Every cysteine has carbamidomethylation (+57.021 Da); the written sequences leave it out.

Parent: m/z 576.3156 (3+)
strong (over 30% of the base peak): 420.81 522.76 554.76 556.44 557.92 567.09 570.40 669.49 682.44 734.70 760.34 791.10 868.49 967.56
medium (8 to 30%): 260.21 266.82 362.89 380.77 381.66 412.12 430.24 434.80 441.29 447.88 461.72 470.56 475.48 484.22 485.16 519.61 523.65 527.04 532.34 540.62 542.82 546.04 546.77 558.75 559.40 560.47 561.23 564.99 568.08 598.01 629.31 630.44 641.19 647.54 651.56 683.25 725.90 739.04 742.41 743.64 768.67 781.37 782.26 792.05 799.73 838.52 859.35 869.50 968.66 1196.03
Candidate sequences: no peptide assigned
Measured neutral mass: 1725.925 Da

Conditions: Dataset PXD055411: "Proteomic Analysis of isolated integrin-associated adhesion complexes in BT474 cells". The sample material stems from Homo sapiens. Instrument = LTQ FT. Low-resolution MS/MS; allow 0.5 m/z on fragment masses.